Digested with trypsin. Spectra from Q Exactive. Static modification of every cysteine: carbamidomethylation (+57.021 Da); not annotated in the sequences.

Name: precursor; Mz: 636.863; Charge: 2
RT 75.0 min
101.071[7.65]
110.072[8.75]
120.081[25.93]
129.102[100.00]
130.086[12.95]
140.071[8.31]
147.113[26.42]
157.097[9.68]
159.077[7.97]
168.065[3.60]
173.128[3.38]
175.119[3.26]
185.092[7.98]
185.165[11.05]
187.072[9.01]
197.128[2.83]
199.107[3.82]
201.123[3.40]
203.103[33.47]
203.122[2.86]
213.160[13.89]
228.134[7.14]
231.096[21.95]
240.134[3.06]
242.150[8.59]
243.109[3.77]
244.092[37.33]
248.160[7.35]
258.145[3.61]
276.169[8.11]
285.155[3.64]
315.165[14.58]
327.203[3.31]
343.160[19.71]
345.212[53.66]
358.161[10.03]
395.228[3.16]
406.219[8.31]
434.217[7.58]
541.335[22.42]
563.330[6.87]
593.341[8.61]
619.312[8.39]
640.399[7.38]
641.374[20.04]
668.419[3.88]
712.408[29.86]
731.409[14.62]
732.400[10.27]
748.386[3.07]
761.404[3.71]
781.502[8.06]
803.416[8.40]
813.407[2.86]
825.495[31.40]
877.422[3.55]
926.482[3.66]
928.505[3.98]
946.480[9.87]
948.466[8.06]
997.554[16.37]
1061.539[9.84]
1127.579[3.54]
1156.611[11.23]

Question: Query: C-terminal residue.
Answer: Lysine, K.

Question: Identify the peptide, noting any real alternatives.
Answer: FKDEIVPVPTK
Match confidence: 99%
Alternatives: none

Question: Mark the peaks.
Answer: {"120.081": "F immonium", "129.102": "y1-H2O", "130.086": "y1-NH3", "147.113": "y1", "248.160": "y2", "276.169": "b2", "327.203": "y3-H2O", "345.212": "y3", "358.161": "int. DEI", "395.228": "int. PVPT", "406.219": "b7-H2O^2", "541.335": "y5", "563.330": "y10^2", "640.399": "y6", "732.400": "b6", "928.505": "b8", "997.554": "y9"}

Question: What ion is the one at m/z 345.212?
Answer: The peak at m/z 345.212 is assigned to y3, which represents the last 3 residues (PTK), charge 1+.

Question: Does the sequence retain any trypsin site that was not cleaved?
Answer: No cut occurred after K2, so the count is 1.

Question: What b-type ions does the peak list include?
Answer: b2, b6 and b8.

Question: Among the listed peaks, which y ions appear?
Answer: y1, y2, y3, y5, y6, y9 and y10.